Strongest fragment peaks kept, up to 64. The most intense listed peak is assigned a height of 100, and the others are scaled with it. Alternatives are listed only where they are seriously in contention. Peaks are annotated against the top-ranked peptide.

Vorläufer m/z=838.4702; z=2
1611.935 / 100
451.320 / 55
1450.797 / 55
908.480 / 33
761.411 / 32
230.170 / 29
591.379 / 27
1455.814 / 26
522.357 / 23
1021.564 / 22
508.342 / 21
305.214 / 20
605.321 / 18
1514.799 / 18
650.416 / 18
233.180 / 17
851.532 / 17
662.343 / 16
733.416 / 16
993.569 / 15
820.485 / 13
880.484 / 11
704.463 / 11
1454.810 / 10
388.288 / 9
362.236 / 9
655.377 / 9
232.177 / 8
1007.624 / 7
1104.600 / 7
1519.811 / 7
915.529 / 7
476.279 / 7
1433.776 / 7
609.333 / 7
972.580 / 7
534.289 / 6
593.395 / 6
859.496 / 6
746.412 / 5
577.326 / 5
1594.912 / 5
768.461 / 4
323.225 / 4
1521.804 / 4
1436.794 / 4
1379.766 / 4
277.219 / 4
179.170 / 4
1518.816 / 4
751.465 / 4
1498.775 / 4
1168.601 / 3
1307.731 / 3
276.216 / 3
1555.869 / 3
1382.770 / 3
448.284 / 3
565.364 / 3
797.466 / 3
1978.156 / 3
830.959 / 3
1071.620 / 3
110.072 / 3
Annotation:
451.320	y1
508.342	y2
655.377	y3
768.461	y4
915.529	y5
1071.620	y7
362.236	b1
476.279	b2
605.321	b3
662.343	b4
761.411	b5
908.480	b6
1021.564	b7
1168.601	b8
591.379	y3-CH4SO
704.463	y4-CH4SO
851.532	y5-CH4SO
1007.624	y7-CH4SO
1104.600	b8-CH4SO
448.284	a2
577.326	a3
733.416	a5
880.484	a6
993.569	a7
305.214	tag ion
Candidate peptides:
1. (tmtpro)-GNEGVFIM(ox)GK(tmtpro) - confident, 99%
Modified residues: a TMTpro tag on the N-terminus, oxidation on M8 and a TMTpro tag on K10
Precursor mass error: -0.1 ppm
Intensity explained: 46%
Bonds covered: 9 of 9
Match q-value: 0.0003
Protein: Beta-sarcoglycan (SGCB, A0A9F3W0X4)
Protein positions: 207-216
Protein's organism: Python bivittatus
Order not fixed by the main ion series: none

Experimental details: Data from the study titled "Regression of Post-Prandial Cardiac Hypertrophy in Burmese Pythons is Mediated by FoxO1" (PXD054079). Origin (species): Python bivittatus. The sample: material: heart ventricle tissue; mixed: pooled feeding timepoints (TMT multiplex). Proteins were proteolysed with trypsin. Acquisition was done on Q Exactive HF-X. These are deconvoluted peaks, so an ion of higher charge, the precursor included, can appear at its 1+ m/z.